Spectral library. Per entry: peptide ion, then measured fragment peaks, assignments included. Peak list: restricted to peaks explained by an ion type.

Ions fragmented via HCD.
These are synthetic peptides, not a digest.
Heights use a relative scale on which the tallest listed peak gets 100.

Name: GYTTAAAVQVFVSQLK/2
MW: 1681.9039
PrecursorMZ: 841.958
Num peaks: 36
136.0754 10 Imm-Y
147.1125 11 y1
193.0966 17 a2
221.0914 19 b2
260.1958 9 y2
304.1281 14 b3-H2O
315.1651 5 int VSQ
322.1383 16 b3
329.1812 4 int SQL
388.2552 12 y3
405.1758 27 b4-H2O
466.2307 9 a5
475.2864 61 y4
476.2129 24 b5-H2O
494.2223 12 b5
537.2631 8 a6
547.2498 24 b6-H2O
565.2617 14 b6
574.3548 24 y5
608.3008 7 a7
618.2859 23 b7-H2O
636.2986 21 b7
717.3604 12 b8-H2O
721.4226 45 y6
735.3631 11 b8
820.4916 37 y7
930.5319 6 y8-H2O
931.5250 15 y8-NH3
948.5499 73 y8
962.4894 7 b10
1047.6184 87 y9
1118.6547 82 y10
1189.6920 100 y11
1260.7281 40 y12
1361.7740 16 y13
1462.8226 4 y14
Chance of being right: 99%

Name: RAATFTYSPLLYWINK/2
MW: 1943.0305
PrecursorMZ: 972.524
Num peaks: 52
120.0806 6 Imm-F
129.1024 37 y1-H2O
130.0863 13 y1-NH3
136.0758 51 Imm-Y
147.1129 21 y1
159.0917 100 Imm-W
183.1493 7 int PL-CO
211.1438 11 int PL
228.1342 7 int IN
243.1457 9 y2-H2O
244.1287 25 y2-NH3
261.1557 99 y2
272.1754 15 int WI-CO
300.1690 7 int WI
322.1541 12 int YW-CO
324.2279 13 int PLL
350.1494 25 int YW
357.2128 5 y3-NH3
374.2409 35 y3
411.2613 5 int SPLL
440.7184 31 b8-H2O++
449.7254 12 b8++
463.2357 9 int LYW
487.2891 5 int PLLY
489.2461 22 b9-H2O++
498.2504 21 b9++
547.3043 7 b5
554.7903 23 b10++
560.3185 32 y4
602.3322 6 b11-H2O++
611.3340 18 b11++
648.3474 10 b6
723.3796 16 y5
785.9090 13 b13++
811.4051 18 b7
870.4476 9 a8
880.4318 22 b8-H2O
881.4245 12 b8-NH3
898.4402 44 b8
964.0113 8 prec-NH3++
1046.6033 5 y8
1080.5833 26 a10
1108.5779 72 b10
1193.6687 37 a11
1204.6360 6 b11-NH3
1221.6603 72 b11
1356.7268 47 a12
1384.7262 77 b12
1542.8171 31 a13
1570.8108 23 b13
1655.8944 26 a14
1683.8907 11 b14
Chance of being right: 99%

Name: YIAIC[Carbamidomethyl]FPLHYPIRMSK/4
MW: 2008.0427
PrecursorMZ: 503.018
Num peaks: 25
110.0710 14 Imm-H
120.0810 62 Imm-F
129.1023 50 y1-H2O
130.0859 9 y1-NH3
133.0427 16 Imm-C(cam)
136.0758 100 Imm-Y
147.1127 22 y1
157.1337 60 int IA-CO
183.1494 15 int PL-CO
185.1277 11 int IA
211.1449 7 int PL
217.1336 10 int FP-CO
245.1276 7 int FP
249.1597 84 a2
277.1553 14 b2
516.2750 17 y8++
621.3437 49 y10++
694.8766 24 y11++
731.4244 45 y6
766.3882 17 y12-NH3++
774.8942 50 y12++
866.9554 8 y14++
894.4903 21 y7
1031.5431 15 y8
1241.6848 15 y10
Chance of being right: 99%

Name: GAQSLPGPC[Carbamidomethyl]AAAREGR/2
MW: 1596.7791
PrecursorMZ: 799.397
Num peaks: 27
101.0711 33 a2
129.0661 19 b2
155.0817 9 int PG
175.1189 16 y1
198.0875 34 int QS-H2O
216.0976 26 int QS
232.1404 31 y2
257.1237 35 b3
326.1459 61 b4-H2O
344.1557 48 b4
361.1848 9 y3
483.2037 9 int PGPC[Carbamidomethyl]A
485.7317 12 y9-NH3++
494.2449 14 y9++
522.7559 10 y10++
554.2444 12 int PGPC[Carbamidomethyl]AA
562.7668 30 y11-NH3++
571.2809 100 y11++
627.8197 14 y12++
642.3271 11 y6-NH3
713.3708 10 y7-NH3
970.4478 10 y9-NH3
1027.4757 23 y10-NH3
1044.5166 9 y10
1081.5204 45 b12
1124.5267 92 y11-NH3
1141.5557 47 y11
Chance of being right: 99%

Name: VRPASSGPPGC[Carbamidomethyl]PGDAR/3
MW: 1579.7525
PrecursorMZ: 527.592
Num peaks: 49
127.0867 2 int GP-CO
133.0432 7 Imm-C(cam)
155.0813 3 int GP
169.0973 2 int PA
175.1192 4 y1
239.1503 12 b2-NH3
246.1561 46 y2
252.1345 2 int GPP
256.1768 9 b2
258.1322 13 y5++
270.1082 2 int PGD
290.6636 3 b6-H2O++
315.1099 2 int PGC[Carbamidomethyl]
319.1745 9 b7-H2O++
328.1800 5 b7++
338.1471 2 y6++
341.1465 2 int PGDA
361.1830 2 y3
367.7001 3 b8-H2O++
376.7062 8 b8++
412.1670 2 int PPGC[Carbamidomethyl]
415.1847 6 y8++
418.2048 6 y4
424.2671 3 b4
425.2295 3 b9++
444.7376 3 b10-H2O++
453.7459 2 b10++
463.7113 17 y9++
493.2886 2 b5-H2O
498.2309 4 y5-NH3
511.3019 3 b5
515.2574 55 y5
570.3381 2 a6
580.3214 3 b6-H2O
584.2152 2 int PGC[Carbamidomethyl]PGD
598.3314 4 b6
627.3580 15 a7
637.3419 6 b7-H2O
655.3525 100 b7
675.2872 7 y6
732.3096 17 y7
752.4083 3 b8
812.3340 2 y8-NH3
829.3627 65 y8
878.4870 2 a10
906.4798 10 b10
926.4139 2 y9
1038.5099 3 a11
1066.5105 2 b11
Chance of being right: 99%